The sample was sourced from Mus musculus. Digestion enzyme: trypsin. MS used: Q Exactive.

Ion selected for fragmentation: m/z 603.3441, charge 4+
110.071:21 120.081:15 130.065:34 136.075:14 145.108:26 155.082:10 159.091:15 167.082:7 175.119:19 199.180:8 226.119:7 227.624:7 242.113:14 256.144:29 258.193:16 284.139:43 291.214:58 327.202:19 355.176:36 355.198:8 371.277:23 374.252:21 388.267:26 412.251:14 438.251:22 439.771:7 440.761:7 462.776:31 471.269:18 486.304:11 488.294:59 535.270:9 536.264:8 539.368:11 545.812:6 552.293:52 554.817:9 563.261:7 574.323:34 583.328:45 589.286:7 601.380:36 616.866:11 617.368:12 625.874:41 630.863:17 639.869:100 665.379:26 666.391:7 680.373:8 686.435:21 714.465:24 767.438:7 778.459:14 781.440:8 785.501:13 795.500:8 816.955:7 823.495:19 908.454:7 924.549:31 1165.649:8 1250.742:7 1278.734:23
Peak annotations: 291.21 y1 | 438.25 y2 | 552.29 y3 | 665.38 y4 | 778.46 y5 | 258.19 b1 | 371.28 b2 | 539.37 b4 | 686.44 b5 | 823.50 b6 | 412.25 b6++ | 924.55 b7 | 462.78 b7++ | 554.82 b9++ | 1165.65 b10 | 583.33 b10++ | 1278.73 b11 | 639.87 b11++ | 781.44 b13++ | 816.96 b14++ | 374.25 y2-CH4SO | 488.29 y3-CH4SO | 535.27 y3-NH3 | 601.38 y4-CH4SO | 714.47 y5-CH4SO | 785.50 y6-CH4SO | 545.81 b9-H2O++ | 574.32 b10-H2O++ | 630.86 b11-H2O++ | 795.50 a6 | 1250.74 a11 | 242.11 internal PSG | 256.14 internal PW-CO | 284.14 internal PW | 355.18 internal PWA | 355.20 internal PSGI | 110.07 H immonium | 120.08 F immonium | 159.09 W immonium | 145.11 whole tag
Possible identities:
1. (itraq4)-LLPAFHTPSGIPWALLNM(ox)K(itraq4) (very high)
PTMs: an iTRAQ 4-plex tag on the N-terminus, oxidation on M18 and an iTRAQ 4-plex tag on K19
Molecular formula: C109[13C]6H180N26[15N]2O26S
Monoisotopic mass: 2409.3486 Da
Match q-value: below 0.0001
Neutral mass: 2409.347 Da
Order not fixed by the main ion series: P3-A4, P8-S9, P12-W13